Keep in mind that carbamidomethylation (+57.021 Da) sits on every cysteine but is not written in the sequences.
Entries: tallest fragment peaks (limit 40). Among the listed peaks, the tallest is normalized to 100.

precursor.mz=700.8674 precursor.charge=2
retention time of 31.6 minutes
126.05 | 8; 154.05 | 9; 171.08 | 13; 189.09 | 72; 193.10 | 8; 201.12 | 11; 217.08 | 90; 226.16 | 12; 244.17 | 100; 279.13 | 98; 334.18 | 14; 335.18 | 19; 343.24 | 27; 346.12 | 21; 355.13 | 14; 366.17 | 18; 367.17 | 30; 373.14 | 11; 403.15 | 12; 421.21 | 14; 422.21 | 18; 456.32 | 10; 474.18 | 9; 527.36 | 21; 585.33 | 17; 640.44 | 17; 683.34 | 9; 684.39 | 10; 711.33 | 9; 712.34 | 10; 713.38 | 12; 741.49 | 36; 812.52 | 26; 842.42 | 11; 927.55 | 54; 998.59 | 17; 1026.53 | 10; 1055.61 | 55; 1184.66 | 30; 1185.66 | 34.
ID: SEEGAN(deam)ATLALVPK [99%]
Modifications: deamidation on N6; Chemical formula: C60H101N15O23; Bond coverage: 11 of 13; Source protein: Uncharacterized protein (FEAC_00890, A0A0D8FYY8); Location: 113-126
Ion assignments: 244.17 -> y2, 217.08 -> b2, 189.09 -> a2, 1055.61 -> y11, 927.55 -> y9, 741.49 -> y7, 1185.66 -> y12 isotope, 1184.66 -> y12, 343.24 -> y3, 812.52 -> y8, 527.36 -> y5, 346.12 -> b3, 998.59 -> y10, 640.44 -> y6, 403.15 -> b4, 226.16 -> y2-H2O, 373.14 -> internal-EGAN(deam), 456.32 -> y4, 474.18 -> b5

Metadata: Material from Ferrimicrobium acidiphilum DSM 19497 was analysed. Conditions of this sample: strain: DSM 19497; material: cells. The enzyme used for digestion was trypsin. Acquisition details: instrument Orbitrap Fusion, fragmentation HCD.